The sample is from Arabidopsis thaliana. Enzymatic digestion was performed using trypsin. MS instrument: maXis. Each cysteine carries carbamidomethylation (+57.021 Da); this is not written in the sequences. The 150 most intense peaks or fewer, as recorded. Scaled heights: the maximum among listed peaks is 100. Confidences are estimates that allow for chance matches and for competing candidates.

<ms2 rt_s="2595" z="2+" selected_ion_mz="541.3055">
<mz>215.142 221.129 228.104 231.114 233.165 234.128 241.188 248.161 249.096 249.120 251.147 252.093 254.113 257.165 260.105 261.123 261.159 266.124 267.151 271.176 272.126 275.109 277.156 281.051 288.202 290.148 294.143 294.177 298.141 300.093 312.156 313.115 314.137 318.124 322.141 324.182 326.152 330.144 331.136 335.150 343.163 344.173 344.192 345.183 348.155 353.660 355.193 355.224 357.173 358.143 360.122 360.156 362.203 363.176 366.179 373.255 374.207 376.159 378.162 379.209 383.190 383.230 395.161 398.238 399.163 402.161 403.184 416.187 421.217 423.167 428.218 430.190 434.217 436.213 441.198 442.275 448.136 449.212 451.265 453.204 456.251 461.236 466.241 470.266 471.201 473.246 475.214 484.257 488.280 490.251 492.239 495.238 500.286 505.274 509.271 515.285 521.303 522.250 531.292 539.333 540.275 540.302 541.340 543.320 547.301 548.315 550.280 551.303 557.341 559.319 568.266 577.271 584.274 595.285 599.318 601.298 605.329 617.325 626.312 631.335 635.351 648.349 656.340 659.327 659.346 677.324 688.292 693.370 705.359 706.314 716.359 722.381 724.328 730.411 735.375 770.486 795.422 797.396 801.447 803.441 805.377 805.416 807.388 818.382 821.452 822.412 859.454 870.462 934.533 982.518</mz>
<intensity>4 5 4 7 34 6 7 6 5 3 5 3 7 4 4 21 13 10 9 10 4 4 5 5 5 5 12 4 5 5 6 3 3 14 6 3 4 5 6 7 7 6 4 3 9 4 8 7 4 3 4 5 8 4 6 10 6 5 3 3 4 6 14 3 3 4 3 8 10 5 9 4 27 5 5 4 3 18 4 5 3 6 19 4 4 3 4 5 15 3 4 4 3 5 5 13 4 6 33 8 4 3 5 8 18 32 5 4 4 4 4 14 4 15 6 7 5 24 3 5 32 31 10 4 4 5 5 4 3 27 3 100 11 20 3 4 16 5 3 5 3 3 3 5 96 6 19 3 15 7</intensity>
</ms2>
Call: FLVSSPYIR
Confidence: 0.99
Calculated mass: 1080.5968 Da | Mass error: -0.3 ppm | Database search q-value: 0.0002 | Observed mass: 1080.596 Da | Residues whose order the peaks leave open: I8-R9
Labelled peaks:
a2+ 233.165
internal SSP-H2O 254.113
b2+ 261.159
y2-NH3+ 271.176
internal SSP 272.126
y2+ 288.202
internal SPY-H2O 330.144
internal SPY 348.155
internal PYI 374.207
y3+ 451.265
internal SPYI 461.236
y4-NH3+ 531.292
y4+ 548.315
y5+ 635.351
y6-NH3+ 705.359
y6+ 722.381
y7-H2O+ 803.441
y7+ 821.452
y8+ 934.533
Probably co-isolated: ESIHQEVFTLVCR (3+, m/z 539.94): y2+ 335.150, y3+ 434.217, y4+ 547.301, b5+ 595.285, y5+ 648.349, b6+ 724.328